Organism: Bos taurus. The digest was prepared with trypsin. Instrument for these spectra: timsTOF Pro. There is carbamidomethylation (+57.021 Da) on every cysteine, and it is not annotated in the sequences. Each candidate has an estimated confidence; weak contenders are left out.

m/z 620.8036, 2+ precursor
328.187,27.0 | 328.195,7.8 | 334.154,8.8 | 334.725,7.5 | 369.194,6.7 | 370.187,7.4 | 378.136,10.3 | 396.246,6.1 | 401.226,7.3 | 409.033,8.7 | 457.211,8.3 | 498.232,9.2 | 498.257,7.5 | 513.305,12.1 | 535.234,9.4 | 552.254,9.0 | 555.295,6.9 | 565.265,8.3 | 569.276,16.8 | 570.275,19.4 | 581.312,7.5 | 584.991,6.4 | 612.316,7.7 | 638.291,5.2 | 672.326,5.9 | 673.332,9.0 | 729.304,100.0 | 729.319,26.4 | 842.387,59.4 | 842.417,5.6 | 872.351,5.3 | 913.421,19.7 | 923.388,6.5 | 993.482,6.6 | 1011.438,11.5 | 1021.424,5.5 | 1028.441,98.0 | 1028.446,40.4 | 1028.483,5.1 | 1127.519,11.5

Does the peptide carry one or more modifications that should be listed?
None.

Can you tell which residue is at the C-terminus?
R, arginine.

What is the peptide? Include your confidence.
#1 LVDALCAEGHR [almost certain]

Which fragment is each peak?
y6	729.304
y7	842.387
y9	1028.446
b3	328.187
y8	913.421
y5	569.276
y9-NH3	1011.438
y10	1127.519
y4	498.232
y5-NH3	552.254
y8++	457.211
y3	369.194
b6	672.326

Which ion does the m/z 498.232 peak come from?
The signal at m/z 498.232 corresponds to y4, namely the last 4 residues (EGHR), charge 1+.

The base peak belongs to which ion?
The ion observed at m/z 729.304 is y6. It represents the last 6 residues (CAEGHR), charge 1+.

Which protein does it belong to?
dTMP kinase (DTYMK, F1MJB1), residues 42 to 52.